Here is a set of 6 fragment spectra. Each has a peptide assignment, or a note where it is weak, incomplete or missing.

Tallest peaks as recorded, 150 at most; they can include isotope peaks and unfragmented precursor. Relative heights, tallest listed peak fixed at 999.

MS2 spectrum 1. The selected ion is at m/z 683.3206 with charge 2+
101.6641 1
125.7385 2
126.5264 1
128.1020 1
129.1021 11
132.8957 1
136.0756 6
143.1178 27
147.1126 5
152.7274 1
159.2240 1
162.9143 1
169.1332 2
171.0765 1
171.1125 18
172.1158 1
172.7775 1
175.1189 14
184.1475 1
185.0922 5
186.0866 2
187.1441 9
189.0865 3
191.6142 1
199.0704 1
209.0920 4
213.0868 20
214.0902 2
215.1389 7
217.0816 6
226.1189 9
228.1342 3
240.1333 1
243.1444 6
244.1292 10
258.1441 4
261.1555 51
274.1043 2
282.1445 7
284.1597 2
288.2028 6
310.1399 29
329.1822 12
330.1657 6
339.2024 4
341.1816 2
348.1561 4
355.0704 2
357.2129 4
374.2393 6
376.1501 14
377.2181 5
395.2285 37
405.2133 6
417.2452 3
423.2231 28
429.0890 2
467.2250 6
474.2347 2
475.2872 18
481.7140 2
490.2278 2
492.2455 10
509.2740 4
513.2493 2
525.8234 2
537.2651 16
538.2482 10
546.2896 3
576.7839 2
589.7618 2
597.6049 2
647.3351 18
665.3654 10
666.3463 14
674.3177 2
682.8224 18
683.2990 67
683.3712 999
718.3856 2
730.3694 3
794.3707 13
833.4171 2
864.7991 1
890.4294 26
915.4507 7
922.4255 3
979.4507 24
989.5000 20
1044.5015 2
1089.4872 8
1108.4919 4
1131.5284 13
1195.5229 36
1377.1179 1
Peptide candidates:
1. AVSEGQM[+15.9949]TEELR: confident
Calculated mass: 1364.6242 Da
Bond coverage: 10 of 11
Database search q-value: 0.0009
Peptide ends: one end was not made by the enzyme
Explained peaks:
143.1178 → a2
171.1125 → b2
172.1158 → b2 iso1
175.1189 → y1
240.1333 → b3-H2O
258.1441 → b3
274.1043 → internal SEG
288.2028 → y2
417.2452 → y3
481.7140 → y8-NH3 2+
490.2278 → y8 2+
546.2896 → y4
647.3351 → y5
674.3177 → prec-H2O 2+
730.3694 → y6-CH4SO
794.3707 → y6
915.4507 → y8-CH4SO
922.4255 → y7
979.4507 → y8
1044.5015 → y9-CH4SO
1108.4919 → y9
1131.5284 → y10-CH4SO
1195.5229 → y10

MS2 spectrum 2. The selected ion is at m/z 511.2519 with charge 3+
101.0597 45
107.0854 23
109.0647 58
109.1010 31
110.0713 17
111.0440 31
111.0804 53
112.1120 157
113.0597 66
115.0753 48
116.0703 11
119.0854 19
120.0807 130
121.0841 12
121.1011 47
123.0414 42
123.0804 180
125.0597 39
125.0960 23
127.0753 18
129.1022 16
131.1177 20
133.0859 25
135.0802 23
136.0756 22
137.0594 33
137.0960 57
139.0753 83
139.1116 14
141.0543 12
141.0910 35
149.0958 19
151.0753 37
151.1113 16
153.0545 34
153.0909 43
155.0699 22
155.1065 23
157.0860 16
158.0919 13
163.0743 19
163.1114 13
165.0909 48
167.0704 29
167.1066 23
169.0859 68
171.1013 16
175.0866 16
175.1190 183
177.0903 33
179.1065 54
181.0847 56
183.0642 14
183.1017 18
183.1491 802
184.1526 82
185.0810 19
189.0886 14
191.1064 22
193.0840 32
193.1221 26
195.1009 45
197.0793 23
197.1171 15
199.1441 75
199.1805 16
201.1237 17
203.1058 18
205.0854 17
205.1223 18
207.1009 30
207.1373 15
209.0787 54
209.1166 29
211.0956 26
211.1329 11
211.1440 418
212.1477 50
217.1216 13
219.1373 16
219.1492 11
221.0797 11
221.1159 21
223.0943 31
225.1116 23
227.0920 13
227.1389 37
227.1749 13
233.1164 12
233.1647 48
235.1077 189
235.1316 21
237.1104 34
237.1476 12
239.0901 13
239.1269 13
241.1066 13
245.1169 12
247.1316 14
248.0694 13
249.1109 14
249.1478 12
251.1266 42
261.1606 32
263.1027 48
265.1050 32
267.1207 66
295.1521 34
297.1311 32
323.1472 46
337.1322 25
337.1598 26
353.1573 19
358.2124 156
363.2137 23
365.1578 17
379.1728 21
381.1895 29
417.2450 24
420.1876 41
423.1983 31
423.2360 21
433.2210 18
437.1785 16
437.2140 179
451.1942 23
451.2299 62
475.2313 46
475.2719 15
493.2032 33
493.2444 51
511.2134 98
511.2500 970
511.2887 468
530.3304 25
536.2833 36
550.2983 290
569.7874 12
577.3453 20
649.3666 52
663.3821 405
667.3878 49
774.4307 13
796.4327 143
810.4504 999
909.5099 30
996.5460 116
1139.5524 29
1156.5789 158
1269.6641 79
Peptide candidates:
1. DFLC[+57.0215]SIEHILER: fairly confident
Calculated mass: 1530.7501 Da
Bond coverage: 9 of 11
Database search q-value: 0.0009
Explained peaks:
110.0713 → imm H
120.0807 → imm F
121.0841 → imm F iso1
158.0919 → y1-NH3
175.1190 → y1
235.1077 → a2
263.1027 → b2
417.2450 → y3
530.3304 → y4
569.7874 → y9-H2O 2+
667.3878 → y5
796.4327 → y6
909.5099 → y7
996.5460 → y8
1139.5524 → y9-NH3
1156.5789 → y9
1269.6641 → y10

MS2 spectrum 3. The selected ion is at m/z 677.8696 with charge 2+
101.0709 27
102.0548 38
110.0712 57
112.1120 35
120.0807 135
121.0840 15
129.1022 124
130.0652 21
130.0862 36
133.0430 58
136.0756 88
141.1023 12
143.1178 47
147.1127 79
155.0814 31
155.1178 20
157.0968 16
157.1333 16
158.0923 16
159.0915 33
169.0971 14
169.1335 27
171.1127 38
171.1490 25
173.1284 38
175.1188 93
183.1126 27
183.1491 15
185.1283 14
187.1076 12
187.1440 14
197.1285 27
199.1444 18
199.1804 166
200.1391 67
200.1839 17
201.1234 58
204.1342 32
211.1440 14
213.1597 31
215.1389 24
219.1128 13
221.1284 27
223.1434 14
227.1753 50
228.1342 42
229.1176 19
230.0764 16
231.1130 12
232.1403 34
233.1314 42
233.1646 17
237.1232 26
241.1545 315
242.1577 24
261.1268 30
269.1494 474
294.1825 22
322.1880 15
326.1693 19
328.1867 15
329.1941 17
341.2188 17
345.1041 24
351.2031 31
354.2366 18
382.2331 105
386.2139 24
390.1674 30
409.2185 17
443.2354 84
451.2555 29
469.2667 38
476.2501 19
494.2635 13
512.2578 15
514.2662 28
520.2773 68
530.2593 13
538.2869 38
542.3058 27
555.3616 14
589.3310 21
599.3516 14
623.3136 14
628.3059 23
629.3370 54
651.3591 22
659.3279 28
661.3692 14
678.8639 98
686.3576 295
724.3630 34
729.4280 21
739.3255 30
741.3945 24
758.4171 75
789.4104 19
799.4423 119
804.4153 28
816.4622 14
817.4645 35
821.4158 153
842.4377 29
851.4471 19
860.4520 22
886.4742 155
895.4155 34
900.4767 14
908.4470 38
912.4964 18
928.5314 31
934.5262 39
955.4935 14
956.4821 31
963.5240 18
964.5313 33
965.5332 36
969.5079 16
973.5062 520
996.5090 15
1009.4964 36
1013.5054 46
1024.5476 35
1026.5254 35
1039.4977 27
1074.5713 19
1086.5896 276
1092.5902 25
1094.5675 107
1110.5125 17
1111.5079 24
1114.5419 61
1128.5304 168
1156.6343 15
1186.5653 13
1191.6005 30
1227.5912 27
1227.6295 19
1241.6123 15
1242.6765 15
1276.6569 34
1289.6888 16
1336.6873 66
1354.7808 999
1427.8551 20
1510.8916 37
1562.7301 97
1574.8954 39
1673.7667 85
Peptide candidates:
1. [+26.0157]-ELISSLGSVGGPGR: fairly confident
Calculated mass: 1353.7252 Da
Bond coverage: 12 of 13
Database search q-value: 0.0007
Explained peaks:
102.0548 → imm E
158.0923 → y1-NH3
175.1188 → y1
232.1403 → y2
241.1545 → a2
242.1577 → a2 iso1
269.1494 → b2
329.1941 → y3
354.2366 → a3
382.2331 → b3
386.2139 → y4
443.2354 → y5
451.2555 → b4-H2O
469.2667 → b4
538.2869 → b5-H2O
542.3058 → y6
629.3370 → y7
686.3576 → y8
799.4423 → y9
886.4742 → y10
912.4964 → b9
955.4935 → y11-H2O
956.4821 → y11-NH3
973.5062 → y11
1086.5896 → y12

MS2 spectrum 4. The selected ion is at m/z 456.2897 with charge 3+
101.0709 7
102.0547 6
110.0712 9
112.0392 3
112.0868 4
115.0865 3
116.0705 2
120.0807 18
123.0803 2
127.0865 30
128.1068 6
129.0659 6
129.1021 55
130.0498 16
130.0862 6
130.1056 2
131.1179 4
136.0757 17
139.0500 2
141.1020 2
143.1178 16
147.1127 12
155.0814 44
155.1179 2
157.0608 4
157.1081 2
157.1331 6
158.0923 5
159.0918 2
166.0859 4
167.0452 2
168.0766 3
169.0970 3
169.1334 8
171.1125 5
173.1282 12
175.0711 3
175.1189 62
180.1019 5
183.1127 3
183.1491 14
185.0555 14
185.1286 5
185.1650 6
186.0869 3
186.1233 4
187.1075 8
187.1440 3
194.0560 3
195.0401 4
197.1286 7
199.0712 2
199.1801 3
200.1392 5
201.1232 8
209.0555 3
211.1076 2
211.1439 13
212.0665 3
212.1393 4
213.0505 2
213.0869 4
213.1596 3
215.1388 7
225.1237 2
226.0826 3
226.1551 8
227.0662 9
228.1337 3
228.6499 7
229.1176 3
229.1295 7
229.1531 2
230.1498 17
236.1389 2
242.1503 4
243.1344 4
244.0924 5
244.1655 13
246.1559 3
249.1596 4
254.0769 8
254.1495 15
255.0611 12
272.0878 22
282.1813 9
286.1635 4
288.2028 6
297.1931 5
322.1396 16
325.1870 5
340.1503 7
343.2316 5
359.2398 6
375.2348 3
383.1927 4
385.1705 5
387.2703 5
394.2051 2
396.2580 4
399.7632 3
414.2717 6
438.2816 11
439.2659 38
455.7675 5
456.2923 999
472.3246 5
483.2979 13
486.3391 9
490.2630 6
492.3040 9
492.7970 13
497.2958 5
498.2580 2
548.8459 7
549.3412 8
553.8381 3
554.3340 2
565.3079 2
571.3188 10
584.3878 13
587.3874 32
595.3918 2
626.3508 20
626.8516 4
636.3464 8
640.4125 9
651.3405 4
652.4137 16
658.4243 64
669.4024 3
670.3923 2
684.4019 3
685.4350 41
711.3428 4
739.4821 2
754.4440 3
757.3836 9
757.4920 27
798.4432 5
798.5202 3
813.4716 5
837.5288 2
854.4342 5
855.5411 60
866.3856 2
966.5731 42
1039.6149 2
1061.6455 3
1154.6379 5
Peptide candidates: unassigned

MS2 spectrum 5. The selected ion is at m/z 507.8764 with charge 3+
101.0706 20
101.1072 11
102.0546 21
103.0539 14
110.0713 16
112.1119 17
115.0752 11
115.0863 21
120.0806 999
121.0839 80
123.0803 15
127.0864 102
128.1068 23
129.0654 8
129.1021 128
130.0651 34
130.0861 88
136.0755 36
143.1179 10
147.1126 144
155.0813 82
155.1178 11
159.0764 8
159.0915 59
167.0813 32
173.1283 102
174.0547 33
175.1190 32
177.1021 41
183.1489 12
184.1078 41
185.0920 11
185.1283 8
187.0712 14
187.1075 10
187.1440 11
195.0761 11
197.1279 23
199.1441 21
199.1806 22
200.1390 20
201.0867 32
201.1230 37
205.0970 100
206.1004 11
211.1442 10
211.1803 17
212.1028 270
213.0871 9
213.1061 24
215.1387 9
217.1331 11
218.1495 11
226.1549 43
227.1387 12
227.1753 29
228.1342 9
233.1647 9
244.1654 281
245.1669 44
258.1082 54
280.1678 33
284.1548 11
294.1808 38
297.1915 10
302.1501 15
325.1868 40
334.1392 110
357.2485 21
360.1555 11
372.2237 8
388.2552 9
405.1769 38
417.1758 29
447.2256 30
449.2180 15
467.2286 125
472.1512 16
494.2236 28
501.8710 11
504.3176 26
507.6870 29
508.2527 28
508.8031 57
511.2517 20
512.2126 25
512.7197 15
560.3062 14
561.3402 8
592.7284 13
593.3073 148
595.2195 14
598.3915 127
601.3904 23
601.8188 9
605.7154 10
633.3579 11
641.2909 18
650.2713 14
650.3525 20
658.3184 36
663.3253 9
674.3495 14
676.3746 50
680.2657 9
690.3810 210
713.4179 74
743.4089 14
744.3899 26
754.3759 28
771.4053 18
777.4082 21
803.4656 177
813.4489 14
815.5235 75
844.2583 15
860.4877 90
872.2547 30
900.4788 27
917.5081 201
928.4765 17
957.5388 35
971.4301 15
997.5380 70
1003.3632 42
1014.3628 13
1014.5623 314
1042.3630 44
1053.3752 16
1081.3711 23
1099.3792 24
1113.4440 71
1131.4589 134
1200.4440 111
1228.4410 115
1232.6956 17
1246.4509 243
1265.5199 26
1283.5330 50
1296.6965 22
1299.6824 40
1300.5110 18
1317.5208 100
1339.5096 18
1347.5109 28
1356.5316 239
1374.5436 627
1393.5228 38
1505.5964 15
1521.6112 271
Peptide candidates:
1. FGADC[+57.0215]GPEAVWFK with a calcium ion in place of two protons (+37.947 Da) (unlocalised): fairly confident
Explained peaks:
101.1072 → imm K
120.0806 → imm F
121.0839 → imm F iso1
129.1021 → y1-H2O
130.0861 → y1-NH3
147.1126 → y1
159.0915 → imm W
177.1021 → a2
205.0970 → b2
206.1004 → b2 iso1
294.1808 → y2
501.8710 → prec-H2O 3+
844.2583 → a8
872.2547 → b8
971.4301 → y8
1014.3628 → a10
1042.3630 → b10
1113.4440 → y9-H2O
1131.4589 → y9
1200.4440 → a11
1228.4410 → b11
1317.5208 → y11
1356.5316 → y12-H2O
1374.5436 → y12
1521.6112 → prec

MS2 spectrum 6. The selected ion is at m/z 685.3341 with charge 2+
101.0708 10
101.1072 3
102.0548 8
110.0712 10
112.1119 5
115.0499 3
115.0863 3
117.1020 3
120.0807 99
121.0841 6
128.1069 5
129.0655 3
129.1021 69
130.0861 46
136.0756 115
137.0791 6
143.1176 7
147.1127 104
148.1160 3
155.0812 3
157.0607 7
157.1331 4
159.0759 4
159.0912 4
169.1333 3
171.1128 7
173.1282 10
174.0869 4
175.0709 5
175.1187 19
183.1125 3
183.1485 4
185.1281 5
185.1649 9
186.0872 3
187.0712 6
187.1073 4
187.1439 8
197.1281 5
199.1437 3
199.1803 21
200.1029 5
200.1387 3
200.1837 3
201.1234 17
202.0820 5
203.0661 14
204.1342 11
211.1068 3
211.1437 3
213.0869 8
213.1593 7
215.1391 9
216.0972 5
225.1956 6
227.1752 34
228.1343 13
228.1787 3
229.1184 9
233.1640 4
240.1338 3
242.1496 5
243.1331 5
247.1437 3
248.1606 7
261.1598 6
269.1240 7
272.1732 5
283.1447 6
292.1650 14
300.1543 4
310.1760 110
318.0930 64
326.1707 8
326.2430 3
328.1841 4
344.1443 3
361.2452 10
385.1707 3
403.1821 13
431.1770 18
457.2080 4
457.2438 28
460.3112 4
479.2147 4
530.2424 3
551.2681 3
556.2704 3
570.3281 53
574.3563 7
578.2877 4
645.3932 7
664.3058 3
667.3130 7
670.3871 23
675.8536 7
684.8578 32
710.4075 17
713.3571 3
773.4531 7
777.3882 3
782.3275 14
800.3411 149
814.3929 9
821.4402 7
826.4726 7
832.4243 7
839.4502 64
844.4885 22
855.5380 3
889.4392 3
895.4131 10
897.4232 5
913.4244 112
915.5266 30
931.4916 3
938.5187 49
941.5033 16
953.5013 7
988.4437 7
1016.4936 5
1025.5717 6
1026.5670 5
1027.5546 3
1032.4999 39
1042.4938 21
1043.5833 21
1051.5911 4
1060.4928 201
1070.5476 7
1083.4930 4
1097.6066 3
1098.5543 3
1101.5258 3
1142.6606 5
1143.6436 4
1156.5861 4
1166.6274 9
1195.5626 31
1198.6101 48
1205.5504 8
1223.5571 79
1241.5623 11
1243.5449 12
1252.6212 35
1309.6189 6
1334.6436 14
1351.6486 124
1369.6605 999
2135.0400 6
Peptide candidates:
1. [+42.0106]-EREVEDLFYK: leaning
Explained peaks:
101.1072 → imm K
102.0548 → imm E
120.0807 → imm F
121.0841 → imm F iso1
129.1021 → y1-H2O
130.0861 → y1-NH3
136.0756 → imm Y
137.0791 → imm Y iso1
147.1127 → y1
148.1160 → y1 iso1
292.1650 → y2-H2O
310.1760 → y2
344.1443 → internal VED
457.2080 → b3
457.2438 → y3
556.2704 → b4
570.3281 → y4
782.3275 → b6-H2O
800.3411 → b6
814.3929 → y6
895.4131 → b7-H2O
913.4244 → b7
1032.4999 → a8
1060.4928 → b8
1195.5626 → a9
1198.6101 → y9
1205.5504 → b9-H2O
1223.5571 → b9
1369.6605 → prec

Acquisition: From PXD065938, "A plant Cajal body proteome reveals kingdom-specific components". Sample origin: Nicotiana benthamiana. The study isolates plant Cajal bodies from Nicotiana benthamiana leaves by fluorescence-activated nuclei and particle sorting of coilin-GFP-labelled particles and profiles them by label-free proteomics against nuclear input and negative-control samples. TurboID proximity labelling with Cajal body proteins as baits, against free TurboID, complements the isolated proteome. The deposited runs are search-engine peak list partitions, each pooling spectra from all samples of one experiment. Proteins were subjected to digestion with trypsin. Where isotope peaks gave a fragment's charge, it was converted to its singly charged m/z.